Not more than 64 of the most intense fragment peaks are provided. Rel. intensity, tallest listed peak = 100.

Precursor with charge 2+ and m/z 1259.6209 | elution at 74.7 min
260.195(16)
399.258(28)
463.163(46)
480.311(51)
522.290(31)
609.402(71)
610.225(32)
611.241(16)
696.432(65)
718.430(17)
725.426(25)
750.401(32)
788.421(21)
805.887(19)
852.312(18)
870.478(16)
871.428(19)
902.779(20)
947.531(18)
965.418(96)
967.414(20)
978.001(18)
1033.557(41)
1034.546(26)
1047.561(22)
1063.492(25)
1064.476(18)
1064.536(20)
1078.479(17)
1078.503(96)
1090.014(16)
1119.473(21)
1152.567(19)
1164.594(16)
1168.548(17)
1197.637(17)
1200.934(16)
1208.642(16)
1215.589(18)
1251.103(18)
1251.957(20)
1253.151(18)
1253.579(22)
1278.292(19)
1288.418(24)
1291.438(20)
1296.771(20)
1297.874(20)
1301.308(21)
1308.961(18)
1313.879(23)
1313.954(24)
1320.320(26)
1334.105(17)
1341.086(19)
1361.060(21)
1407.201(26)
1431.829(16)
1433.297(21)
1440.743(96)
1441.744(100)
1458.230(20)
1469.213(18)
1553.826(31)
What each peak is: 1441.744 = y12 iso1 | 965.418 = b8 | 1078.503 = b9 | 1440.743 = y12 | 463.163 = b4 | 1033.557 = y9 | 610.225 = b5 | 750.401 = y6 | 522.290 = y4 | 1553.826 = y13 | 1251.103 = parent-NH3^2+ | 260.195 = y2
First choice: [Carbamidomethyl]-C[Carbamidomethyl]SSAFQNLLPFYSPVVEDFIK
Match probability: 0.30
Other possibilities: none in contention
Precursor neutral mass: 2517.227 Da

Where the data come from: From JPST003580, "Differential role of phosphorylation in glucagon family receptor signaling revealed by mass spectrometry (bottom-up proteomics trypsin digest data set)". The sample derives from Homo sapiens. FreeStyle 293-F lysates; anti-FLAG (or streptavidin) enrichment on AssayMap Bravo; reduction, alkylation, trypsin/Lys-C digest; nanoElute C18 80 min gradient on timsTOF Pro, DDA-PASEF and DIA-PASEF; Mascot search and Skyline quantification. Experimental condition: strain: FreeStyle 293-F; material: cells; treatment: vehicle (DMSO); time: 10 min. Peptides were produced with trypsin as the protease.